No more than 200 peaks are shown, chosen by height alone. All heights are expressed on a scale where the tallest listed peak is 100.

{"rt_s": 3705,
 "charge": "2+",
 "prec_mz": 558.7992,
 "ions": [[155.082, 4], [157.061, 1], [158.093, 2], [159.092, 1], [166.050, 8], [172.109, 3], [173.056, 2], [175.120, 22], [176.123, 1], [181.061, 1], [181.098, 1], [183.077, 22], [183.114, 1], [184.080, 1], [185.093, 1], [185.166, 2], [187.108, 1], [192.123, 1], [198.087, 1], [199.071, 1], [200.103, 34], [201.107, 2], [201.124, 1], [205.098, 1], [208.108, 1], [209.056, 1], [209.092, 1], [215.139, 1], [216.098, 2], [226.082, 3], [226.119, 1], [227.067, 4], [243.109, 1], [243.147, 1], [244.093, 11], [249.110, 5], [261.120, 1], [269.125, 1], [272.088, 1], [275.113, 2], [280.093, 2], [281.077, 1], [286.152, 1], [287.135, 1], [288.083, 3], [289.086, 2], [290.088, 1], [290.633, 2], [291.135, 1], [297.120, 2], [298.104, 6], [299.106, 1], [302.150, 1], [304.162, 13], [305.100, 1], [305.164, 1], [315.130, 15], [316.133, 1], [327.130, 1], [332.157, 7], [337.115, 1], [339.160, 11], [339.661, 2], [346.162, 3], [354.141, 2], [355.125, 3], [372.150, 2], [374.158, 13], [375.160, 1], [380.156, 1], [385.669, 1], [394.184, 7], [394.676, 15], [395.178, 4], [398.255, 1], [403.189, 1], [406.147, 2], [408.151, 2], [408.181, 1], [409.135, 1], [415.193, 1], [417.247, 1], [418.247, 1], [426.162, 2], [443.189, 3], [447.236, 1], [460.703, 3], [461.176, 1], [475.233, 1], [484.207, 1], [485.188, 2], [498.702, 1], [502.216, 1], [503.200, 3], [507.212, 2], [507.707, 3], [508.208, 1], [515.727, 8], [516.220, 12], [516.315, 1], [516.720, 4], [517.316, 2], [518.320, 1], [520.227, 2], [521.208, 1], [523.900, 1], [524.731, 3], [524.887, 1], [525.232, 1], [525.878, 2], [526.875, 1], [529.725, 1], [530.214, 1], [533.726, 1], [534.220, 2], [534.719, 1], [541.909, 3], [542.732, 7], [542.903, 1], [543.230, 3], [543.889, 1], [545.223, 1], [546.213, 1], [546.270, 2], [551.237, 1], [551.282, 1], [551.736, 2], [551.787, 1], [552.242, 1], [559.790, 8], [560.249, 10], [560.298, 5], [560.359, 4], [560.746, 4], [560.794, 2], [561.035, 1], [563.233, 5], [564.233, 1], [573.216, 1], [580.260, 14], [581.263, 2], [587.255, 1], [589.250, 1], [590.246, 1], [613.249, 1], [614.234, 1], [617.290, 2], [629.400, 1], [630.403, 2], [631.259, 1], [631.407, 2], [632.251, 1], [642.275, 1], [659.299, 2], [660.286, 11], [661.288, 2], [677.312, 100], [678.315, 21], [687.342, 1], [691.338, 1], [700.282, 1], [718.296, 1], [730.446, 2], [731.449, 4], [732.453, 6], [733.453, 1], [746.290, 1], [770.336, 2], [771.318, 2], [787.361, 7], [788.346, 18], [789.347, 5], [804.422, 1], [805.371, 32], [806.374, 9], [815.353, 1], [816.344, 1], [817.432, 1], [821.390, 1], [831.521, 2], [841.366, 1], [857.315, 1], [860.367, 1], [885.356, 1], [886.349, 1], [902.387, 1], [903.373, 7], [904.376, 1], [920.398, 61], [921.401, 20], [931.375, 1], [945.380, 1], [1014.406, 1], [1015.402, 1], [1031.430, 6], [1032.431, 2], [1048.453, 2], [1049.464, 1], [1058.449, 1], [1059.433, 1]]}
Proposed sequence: DGDVTLVLER, probability 90%
Modifications: none
Elemental formula: C47H81N13O18
Calculated monoisotopic mass: 1115.5823 Da
Bonds covered: 8 of 9
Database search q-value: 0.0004
Source protein: Uncharacterized protein (CHLRE_02g095148v5, A0A2K3E1X4)
Species: Chlamydomonas reinhardtii
Annotated peaks: 175.120 (y1), 304.162 (y2), 288.083 (b3), 730.446 (y6), 158.093 (y1-NH3), 173.056 (b2), 286.152 (y2-H2O), 305.164 (y2 iso1), 176.123 (y1 iso1), 516.315 (y4), 629.400 (y5), 417.247 (y3), 287.135 (y2-NH3)

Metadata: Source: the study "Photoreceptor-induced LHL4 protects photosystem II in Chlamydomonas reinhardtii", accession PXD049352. The analysed material came from Chlamydomonas reinhardtii. Protease used: trypsin. Data acquired on Orbitrap Exploris 480.